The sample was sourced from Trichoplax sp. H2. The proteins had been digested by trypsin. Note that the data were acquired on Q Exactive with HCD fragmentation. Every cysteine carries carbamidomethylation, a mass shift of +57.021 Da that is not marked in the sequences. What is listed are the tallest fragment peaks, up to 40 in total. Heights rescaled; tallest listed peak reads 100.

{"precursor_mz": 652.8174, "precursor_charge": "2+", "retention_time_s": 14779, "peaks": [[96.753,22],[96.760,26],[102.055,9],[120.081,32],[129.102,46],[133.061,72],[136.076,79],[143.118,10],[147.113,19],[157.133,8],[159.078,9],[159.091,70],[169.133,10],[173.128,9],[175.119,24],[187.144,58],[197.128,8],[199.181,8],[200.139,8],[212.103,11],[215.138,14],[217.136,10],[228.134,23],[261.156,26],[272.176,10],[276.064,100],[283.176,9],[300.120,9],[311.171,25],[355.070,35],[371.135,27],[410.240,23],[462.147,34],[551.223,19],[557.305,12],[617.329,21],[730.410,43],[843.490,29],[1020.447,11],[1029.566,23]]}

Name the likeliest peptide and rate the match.
- DCWIINLENK - firm, 99%

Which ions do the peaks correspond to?
Imm-E: 102.06
y1-H2O: 129.10
y1: 147.11
Imm-W: 159.09
y2: 261.16
b2: 276.06
b3: 462.15
y5: 617.33
y6: 730.41
y7: 843.49
y8: 1029.57

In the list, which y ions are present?
y1, y2, y5, y6, y7 and y8.